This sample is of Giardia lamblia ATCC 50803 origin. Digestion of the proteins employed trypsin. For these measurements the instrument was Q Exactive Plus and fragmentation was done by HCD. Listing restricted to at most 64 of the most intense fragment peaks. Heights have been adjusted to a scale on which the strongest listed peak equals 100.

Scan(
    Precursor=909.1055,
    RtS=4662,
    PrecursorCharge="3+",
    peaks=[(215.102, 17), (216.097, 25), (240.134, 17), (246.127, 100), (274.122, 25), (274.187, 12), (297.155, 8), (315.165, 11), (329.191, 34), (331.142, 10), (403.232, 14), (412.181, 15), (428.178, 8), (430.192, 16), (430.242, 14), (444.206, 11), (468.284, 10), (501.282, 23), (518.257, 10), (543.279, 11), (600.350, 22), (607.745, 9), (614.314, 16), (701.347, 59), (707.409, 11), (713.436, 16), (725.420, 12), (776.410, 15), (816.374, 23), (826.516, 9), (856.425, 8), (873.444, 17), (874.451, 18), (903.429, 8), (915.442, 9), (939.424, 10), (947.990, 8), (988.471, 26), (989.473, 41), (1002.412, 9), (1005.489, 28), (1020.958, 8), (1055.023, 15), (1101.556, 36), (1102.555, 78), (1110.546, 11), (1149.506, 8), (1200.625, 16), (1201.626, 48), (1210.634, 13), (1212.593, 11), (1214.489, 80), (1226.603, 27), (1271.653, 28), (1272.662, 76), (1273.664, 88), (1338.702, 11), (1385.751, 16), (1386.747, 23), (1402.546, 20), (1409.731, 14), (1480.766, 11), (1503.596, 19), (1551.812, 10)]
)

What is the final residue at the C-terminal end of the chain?
Arginine, written R.

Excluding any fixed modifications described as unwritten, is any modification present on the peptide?
Yes. Present: carbamidomethylation on C1 and carbamidomethylation on C17.

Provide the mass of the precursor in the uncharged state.
From (m/z − 1.00728) × 3 we get 2724.295 Da.

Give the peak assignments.
- y3, 329.191
- y4, 430.242
- y5, 501.282
- y6, 600.350
- y7, 713.436
- y8, 826.516
- y11, 1210.634
- y12, 1338.702
- y13, 1409.731
- y14, 1480.766
- y15, 1551.812
- y15^2+, 776.410
- y18^2+, 947.990
- y19^2+, 1005.489
- y20^2+, 1055.023
- y24^2+, 1226.603
- b2, 274.122
- b3, 331.142
- y21-NH3^2+, 1110.546
- a2, 246.127
- parent-NH3^3+, 903.429
- int. GGT, 216.097

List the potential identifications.
C[+57.0215]IGGTQVDDDIAAAQSC[+57.0215]HLIVATPGR (99%)

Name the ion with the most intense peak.
What appears at m/z 246.127 is a2, namely the first 2 residues (CI), charge 1+, minus CO.

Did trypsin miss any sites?
None were missed.

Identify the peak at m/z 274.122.
The ion b2 gives the peak at m/z 274.122; it corresponds to the first 2 residues (CI), charge 1+.